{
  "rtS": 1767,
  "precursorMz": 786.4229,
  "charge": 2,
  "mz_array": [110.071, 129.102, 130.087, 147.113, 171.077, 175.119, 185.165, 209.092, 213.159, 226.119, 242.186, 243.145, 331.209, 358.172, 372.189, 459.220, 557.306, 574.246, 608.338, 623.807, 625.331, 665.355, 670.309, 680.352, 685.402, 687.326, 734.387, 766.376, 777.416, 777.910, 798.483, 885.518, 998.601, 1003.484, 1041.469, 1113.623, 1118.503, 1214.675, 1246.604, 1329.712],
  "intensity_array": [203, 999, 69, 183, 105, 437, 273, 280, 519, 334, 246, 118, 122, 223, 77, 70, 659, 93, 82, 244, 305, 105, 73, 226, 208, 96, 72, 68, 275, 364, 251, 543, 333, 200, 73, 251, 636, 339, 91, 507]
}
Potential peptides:
1) NKDTDISIKPEGVR (99%)
Chemical formula: C66H114N20O24; Matched intensity: 55%; Bonds covered: 10 of 13; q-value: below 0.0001
Assigned peaks: y5 557.306, y8 885.518, y12 1329.712, y1 175.119, prec-NH3²⁺ 777.910, y11 1214.675, b2-NH3 226.119, y9 998.601, prec-H2O²⁺ 777.416, y7 798.483, y10 1113.623, int(IK) 242.186, b3 358.172, y6 685.402, y3 331.209, b2 243.145, y12²⁺ 665.355, b6 687.326, b5 574.246, b6-NH3 670.309, b4 459.220

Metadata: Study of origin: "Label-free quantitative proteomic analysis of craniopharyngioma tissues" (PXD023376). Taxon: Homo sapiens. Experimental condition: material: tumor tissue; clinical group: adamantinomatous craniopharyngioma. Peptides were generated by digestion with trypsin. Spectra were acquired by HCD fragmentation; the instrument was Q Exactive Plus.